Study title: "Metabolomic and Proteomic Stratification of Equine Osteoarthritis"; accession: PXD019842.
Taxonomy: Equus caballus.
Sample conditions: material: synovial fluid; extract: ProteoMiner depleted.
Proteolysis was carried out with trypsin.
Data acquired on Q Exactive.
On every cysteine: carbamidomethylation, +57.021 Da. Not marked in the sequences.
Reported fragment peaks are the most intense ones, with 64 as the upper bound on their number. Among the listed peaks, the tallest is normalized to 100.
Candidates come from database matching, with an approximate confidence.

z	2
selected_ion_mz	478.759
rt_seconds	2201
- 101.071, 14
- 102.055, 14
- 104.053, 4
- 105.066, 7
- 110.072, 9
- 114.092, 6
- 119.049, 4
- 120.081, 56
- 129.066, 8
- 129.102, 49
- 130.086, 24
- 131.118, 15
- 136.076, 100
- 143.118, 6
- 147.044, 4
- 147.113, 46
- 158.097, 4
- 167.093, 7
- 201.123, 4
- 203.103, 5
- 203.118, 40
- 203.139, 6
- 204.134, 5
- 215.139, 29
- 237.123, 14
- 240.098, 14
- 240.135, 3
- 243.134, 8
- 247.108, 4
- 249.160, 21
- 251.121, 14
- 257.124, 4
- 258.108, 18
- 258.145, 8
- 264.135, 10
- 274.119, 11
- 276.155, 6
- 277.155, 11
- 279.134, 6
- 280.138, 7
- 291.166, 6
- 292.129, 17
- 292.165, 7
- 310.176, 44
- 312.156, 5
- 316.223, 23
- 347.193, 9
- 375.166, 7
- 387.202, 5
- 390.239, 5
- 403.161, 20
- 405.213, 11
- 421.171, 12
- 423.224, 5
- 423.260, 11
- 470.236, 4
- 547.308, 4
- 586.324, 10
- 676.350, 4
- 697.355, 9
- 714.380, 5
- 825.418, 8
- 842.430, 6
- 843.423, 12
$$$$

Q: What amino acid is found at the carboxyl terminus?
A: Lysine (K)

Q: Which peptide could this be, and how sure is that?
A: IQ[+0.9840]QYIYK (99%)

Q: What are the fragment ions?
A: 147.113 y(1) | 310.176 y(2) | 423.260 y(3) | 586.324 y(4) | 714.380 y(5) | 843.423 y(6) | 243.134 b(2) | 129.102 y(1)-18 | 130.086 y(1)-17 | 292.165 y(2)-18 | 697.355 y(5)-17 | 215.139 a(2) | 405.213 internal-QYI | 421.171 internal-Q[+0.9840]QY | 101.071 imm(Q) | 136.076 imm(Y)

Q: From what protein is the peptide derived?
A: SMB domain-containing protein (F6VTD3), residues 234 to 240; it is shared, with other genes numbering 1.